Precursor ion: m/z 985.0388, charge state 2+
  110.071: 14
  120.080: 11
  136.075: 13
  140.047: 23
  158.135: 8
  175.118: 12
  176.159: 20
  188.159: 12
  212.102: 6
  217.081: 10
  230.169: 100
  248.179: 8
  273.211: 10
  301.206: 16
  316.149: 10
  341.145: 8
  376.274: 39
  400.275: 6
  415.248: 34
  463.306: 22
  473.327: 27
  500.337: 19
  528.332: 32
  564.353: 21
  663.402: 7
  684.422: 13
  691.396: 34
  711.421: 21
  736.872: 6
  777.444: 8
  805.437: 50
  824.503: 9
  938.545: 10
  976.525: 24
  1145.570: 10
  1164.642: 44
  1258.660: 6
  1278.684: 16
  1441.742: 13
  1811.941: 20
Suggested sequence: (+229.16)-ANLYNPENIFTSK(+229.16) 0.99
Molecular formula: C84[13C]8H143N19[15N]2O26 | Monoisotopic mass: 1968.0722 Da | Precursor mass error: -4.7 ppm | Share of listed intensity explained: 75% | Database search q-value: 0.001 | Taxon: Nematostella vectensis | Termini: one end was not made by the enzyme | Order not fixed by the main ion series: P6-E7
Matched peaks: 376.274 is y1, 463.306 is y2, 564.353 is y3, 711.421 is y4, 824.503 is y5, 938.545 is y6, 1164.642 is y8, 1278.684 is y9, 1441.742 is y10, 301.206 is b1, 415.248 is b2, 528.332 is b3, 691.396 is b4, 805.437 is b5, 1145.570 is b8, 1258.660 is b9, 273.211 is a1, 500.337 is a3, 663.402 is a4, 777.444 is a5, 976.525 is precursor-NH3(2+), 212.102 is NP internal, 341.145 is NPE internal, 120.080 is imm. F, 136.075 is imm. Y, 230.169 is whole tag

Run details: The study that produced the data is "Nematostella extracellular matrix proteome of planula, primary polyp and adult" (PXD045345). Sample origin: Nematostella vectensis. Conditions of this sample: material: decellularized mesoglea (extracellular matrix). For digestion, trypsin was used. Mass spectrometer: Q Exactive.